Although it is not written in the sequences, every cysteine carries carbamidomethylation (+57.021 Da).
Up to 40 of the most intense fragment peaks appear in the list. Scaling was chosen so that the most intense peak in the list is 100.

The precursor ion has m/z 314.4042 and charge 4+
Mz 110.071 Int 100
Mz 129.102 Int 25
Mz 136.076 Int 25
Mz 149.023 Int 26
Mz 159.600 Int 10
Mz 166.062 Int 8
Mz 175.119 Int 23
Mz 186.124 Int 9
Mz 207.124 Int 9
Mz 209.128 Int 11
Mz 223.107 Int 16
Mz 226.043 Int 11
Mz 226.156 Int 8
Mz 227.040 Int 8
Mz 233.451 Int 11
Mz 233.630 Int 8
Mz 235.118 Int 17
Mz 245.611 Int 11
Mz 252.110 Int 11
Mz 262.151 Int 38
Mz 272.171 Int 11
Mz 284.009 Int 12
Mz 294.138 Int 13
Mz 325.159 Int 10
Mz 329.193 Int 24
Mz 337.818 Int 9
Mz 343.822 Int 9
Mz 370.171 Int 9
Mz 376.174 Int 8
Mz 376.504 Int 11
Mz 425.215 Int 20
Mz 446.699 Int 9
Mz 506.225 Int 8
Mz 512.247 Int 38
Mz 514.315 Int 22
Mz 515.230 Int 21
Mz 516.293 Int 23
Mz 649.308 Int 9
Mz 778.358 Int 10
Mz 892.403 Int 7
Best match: KPHNEHSYSR (confidence 0.99)
Modified residues: none
Molecular formula: C53H79N19O17
Monoisotopic mass: 1253.5901 Da
Mass error: -1.9 ppm
Share of listed intensity explained: 59%
Backbone bonds with an ion: 9 of 9
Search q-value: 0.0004
Neutral mass: 1253.588 Da
Fragment matches: {"175.12": "y1", "262.15": "y2", "425.22": "y3", "512.25": "y4", "649.31": "y5", "325.16": "y5^2", "778.36": "y6", "892.40": "y7", "446.70": "y7^2", "515.23": "y8^2", "343.82": "y8^3", "376.17": "y9^3", "226.16": "b2", "506.23": "y8-H2O^2", "209.13": "b2-NH3", "207.12": "internal PH-CO", "235.12": "internal PH", "252.11": "internal HN", "110.07": "imm H", "136.08": "imm Y"}

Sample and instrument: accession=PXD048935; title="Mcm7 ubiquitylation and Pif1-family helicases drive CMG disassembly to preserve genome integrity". The sample derives from Saccharomyces cerevisiae. Conditions of this sample: strain: W303 background; material: cell extract immunoprecipitate; time: mid S-phase; extract: IgG immunoprecipitation, gel lane cut into 40 slices. Proteolytic enzyme: trypsin. The mass spectrometer used for acquisition was Orbitrap Exploris 480.